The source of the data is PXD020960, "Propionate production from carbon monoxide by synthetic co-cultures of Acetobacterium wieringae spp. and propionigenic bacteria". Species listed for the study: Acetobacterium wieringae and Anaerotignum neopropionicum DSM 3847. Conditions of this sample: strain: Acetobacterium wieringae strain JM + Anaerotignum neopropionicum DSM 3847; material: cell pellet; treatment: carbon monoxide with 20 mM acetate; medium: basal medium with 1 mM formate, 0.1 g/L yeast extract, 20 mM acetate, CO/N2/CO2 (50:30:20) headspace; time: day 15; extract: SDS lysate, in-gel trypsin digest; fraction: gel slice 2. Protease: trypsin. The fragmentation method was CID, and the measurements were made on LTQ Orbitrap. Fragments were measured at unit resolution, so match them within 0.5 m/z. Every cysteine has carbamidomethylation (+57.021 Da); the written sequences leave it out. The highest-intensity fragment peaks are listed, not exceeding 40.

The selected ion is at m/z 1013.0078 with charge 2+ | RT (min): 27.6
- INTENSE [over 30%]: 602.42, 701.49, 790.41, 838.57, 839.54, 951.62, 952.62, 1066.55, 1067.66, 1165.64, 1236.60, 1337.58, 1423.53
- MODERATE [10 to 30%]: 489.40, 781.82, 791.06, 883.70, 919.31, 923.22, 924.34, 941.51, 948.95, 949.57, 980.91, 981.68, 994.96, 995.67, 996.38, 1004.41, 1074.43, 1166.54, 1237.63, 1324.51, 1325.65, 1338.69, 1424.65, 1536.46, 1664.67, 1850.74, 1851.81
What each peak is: [(489.40, "y4"), (602.42, "y5 +L"), (701.49, "y6 +V"), (838.57, "y7 +H"), (951.62, "y8 +I"), (1066.55, "y9 +D"), (1165.64, "y10 +V"), (1236.60, "y11 +A"), (1337.58, "y12 +T"), (790.41, "y14(2+) +NQ"), (883.70, "y16(2+) +AD"), (919.31, "y17(2+) +A"), (1074.43, "b11"), (1324.51, "b13 +IH"), (1423.53, "b14 +V"), (1664.67, "b16 +LQ"), (1850.74, "b18 +GE"), (941.51, "b10-H2O"), (839.54, "y7+i"), (952.62, "y8+i"), (1067.66, "y9+i"), (1166.54, "y10+i"), (1237.63, "y11+i"), (1325.65, "b13+i"), (1338.69, "y12+i"), (1424.65, "b14+i"), (1851.81, "b18+i")]
Candidate peptides: {"STAADNQTAVDIHVLQGER": 0.99}
Molecular formula: C83H137N27O32 | Monoisotopic mass: 2023.9923 Da | Explained intensity: 81% | Neutral mass: 2024.001 Da | Order taken from the database: S1-T2, A4-D5, N6-Q7, G17-E18